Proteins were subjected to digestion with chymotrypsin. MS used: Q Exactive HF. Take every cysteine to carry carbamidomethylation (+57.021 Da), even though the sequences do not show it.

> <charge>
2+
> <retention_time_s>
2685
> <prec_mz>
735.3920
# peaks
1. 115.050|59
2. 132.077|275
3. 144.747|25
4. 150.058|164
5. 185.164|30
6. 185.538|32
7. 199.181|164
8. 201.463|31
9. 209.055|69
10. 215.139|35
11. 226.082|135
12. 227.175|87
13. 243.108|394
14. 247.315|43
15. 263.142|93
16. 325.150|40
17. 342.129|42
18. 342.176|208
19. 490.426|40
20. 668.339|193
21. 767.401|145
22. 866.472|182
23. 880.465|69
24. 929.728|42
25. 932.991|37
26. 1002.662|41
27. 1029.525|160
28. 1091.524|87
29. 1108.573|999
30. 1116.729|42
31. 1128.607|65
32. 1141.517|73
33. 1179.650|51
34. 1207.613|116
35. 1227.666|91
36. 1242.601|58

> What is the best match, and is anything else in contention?
NQVVPRADLDVIM 99%

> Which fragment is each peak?
y1 (150.058), y2 (263.142), y10 (1128.607), y11 (1227.666), b2 (243.108), b3 (342.176), b8 (880.465), b10 (1108.573), b2-NH3 (226.082), b3-NH3 (325.150), int. PRADLD (668.339)

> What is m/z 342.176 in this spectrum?
At m/z 342.176 the ion is b3, which denotes the first 3 residues (NQV), charge 1+.

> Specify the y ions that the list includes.
y1, y2, y10 and y11.